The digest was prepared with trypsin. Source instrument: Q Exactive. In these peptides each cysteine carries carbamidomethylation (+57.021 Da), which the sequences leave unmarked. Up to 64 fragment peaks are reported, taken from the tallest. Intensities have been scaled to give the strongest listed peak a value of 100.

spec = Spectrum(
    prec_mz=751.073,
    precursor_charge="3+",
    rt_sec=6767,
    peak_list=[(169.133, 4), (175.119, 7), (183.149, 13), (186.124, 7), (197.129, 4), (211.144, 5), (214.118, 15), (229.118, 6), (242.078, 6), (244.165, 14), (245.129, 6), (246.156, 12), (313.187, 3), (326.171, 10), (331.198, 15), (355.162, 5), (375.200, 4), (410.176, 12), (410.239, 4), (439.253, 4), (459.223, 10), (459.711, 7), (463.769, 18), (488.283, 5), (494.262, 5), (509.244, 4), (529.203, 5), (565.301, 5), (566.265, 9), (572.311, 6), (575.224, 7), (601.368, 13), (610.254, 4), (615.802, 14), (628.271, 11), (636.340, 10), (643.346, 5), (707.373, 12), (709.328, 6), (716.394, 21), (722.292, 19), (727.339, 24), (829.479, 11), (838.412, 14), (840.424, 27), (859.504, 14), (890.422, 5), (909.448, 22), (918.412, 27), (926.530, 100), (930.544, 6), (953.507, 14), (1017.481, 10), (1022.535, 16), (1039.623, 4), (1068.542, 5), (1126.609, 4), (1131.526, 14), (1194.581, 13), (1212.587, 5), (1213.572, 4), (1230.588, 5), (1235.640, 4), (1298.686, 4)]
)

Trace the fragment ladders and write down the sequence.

For the precursor at m/z 751.073 in charge state 3+, the neutral mass is 2250.197 Da.

y ions: C-terminus first, starting mass water plus a proton (19.018):
y1 175.119: +156.101 = R
y2 246.156: +71.037 = A
y3 375.200: +129.044 = E
y4 488.283: +113.083 = L/I
y5 601.368: +113.085 = L/I
y6 716.394: +115.026 = D
y7 829.479: +113.085 = L/I
y8 926.530: +97.051 = P
y9 1039.623: +113.093 = L/I
y ion 1298.686: +259.063 = an open gap
Taking the last y ion from MH+ leaves 952.52 = an open gap

Stepping through the b ions from the N-terminus, beginning from a proton (1.007):
b ion 529.203: +528.196 = an open gap
b ion 628.271: +99.068 = V
b ion 727.339: +99.068 = V
b ion 840.424: +113.085 = L/I
b ion 953.507: +113.083 = L/I
b ion 1068.542: +115.035 = D
b ion 1212.587: +144.045 = tentatively G + S, order unknown

These steps get as far as [528.196 Da]VVLLD[144.045 Da]LPLDLLEAR, leaving the gaps open. I and L are not distinguished.

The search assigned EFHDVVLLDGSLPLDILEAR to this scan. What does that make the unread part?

EFHD accounts for the 528.196 gap (calc. 528.197).
GS accounts for the 144.045 gap (calc. 144.053).
Its calculated mass is 2250.190 Da, and the precursor gives 2250.197.

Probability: 99%
Assignments:
- y1, 175.119
- internal LP-CO, 183.149
- internal LP, 211.144
- internal LD, 229.118
- y2, 246.156
- internal PLD, 326.171
- y3, 375.200
- internal LPLD, 439.253
- y8 2+, 463.769
- y4, 488.283
- b4, 529.203
- y5, 601.368
- b5, 628.271
- b6-H2O, 709.328
- y6, 716.394
- b6, 727.339
- y7, 829.479
- b7, 840.424
- y8, 926.530
- b8, 953.507
- y9, 1039.623
- b9, 1068.542
- b11-H2O, 1194.581
- b11, 1212.587
- y12, 1298.686
Probable co-eluting peptide: MRGDDFPVVNVLAMAAAYSPK, 3+, precursor 751.38. Ions: y2 244.165, y3 331.198, y4 494.262, y5 565.301, b5 575.224, y7 707.373, b6 722.292, y8 838.412, y9 909.448, b8 918.412, b9 1017.481, y10 1022.535, b10 1131.526, b11 1230.588, y12 1235.640